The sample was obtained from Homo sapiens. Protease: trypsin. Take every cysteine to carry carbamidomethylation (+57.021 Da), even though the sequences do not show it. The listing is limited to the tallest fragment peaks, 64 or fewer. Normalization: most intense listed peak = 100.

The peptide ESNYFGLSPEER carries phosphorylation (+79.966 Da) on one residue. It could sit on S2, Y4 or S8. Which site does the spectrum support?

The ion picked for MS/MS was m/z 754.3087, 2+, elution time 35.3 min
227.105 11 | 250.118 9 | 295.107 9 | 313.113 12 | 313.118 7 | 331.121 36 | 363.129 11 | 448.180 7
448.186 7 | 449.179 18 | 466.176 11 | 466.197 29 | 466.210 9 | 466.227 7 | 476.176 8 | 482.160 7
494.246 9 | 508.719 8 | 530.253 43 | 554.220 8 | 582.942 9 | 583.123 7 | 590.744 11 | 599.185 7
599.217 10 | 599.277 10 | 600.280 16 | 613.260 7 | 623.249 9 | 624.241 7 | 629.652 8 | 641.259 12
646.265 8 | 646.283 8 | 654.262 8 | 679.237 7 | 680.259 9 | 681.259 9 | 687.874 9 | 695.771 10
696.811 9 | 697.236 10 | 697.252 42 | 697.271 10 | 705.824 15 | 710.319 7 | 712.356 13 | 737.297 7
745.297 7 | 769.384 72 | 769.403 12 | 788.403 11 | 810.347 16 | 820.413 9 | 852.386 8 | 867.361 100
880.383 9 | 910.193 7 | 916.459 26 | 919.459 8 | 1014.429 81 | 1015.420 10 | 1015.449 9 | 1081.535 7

The site is S8, that is, ESNYFGLS(ph)PEER. Ion(s) y5 at 697.252, y7 at 867.361 and y8 at 1014.429: match for S8, no match for Y4. ion(s): y5 at 697.252, y7 at 867.361 and y8 at 1014.429 | fits: S8 | does not fit: S2.

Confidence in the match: very high, 99%
Assignments:
ion	m/z
b3-18	313.113
b3	331.121
b4-18	476.176
y4	530.253
y5-98	599.277
a5	613.260
b5-18	623.249
b5-17	624.241
b5	641.259
y10^2	646.265
y5-18	679.237
b6-18	680.259
b6-17	681.259
y5	697.252
y6-98	712.356
precursor-18^2	745.297
y7-98	769.384
y6	810.347
y7	867.361
b8-98	880.383
y8-98	916.459
y8	1014.429